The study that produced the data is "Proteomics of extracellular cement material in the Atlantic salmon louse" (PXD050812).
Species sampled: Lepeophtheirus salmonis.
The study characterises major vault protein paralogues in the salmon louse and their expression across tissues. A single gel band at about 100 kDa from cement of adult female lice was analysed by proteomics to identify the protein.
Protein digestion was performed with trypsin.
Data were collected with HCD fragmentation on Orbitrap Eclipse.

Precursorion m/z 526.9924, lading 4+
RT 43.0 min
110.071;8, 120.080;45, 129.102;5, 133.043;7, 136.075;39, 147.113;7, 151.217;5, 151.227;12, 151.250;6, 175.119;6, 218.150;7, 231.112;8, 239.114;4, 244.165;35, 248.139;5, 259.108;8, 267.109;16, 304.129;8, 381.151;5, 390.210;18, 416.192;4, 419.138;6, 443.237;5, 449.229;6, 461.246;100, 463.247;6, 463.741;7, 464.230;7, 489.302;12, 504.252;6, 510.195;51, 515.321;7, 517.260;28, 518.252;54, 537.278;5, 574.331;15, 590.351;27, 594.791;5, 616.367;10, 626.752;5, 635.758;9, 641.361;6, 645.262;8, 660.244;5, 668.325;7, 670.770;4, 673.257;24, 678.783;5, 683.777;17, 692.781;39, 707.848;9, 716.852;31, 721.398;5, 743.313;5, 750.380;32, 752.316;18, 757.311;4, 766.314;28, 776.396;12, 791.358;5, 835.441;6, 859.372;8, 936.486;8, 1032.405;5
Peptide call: HEGGEYPFDHTNFIATNR
ID confidence: 99%
Calculated monoisotopic mass: 2103.9399 Da; Explained intensity: 57%; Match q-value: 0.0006
Peaks accounted for:
110.07,imm(H)
120.08,imm(F)
136.08,imm(Y)
175.12,y1
239.11,a2
267.11,b2
381.15,b4
390.21,y3
443.24,y4-H2O
461.25,y4
510.20,b5
537.28,y9^2
574.33,y5
594.79,y10^2
626.75,b11-H2O^2
635.76,b11^2
645.26,a6
668.33,y11^2
673.26,b6
683.78,b12-H2O^2
692.78,b12^2
707.85,y12-H2O^2
716.85,y12^2
721.40,y6
757.31,b13-H2O^2
766.31,b13^2
835.44,y7
936.49,y8
1032.41,b9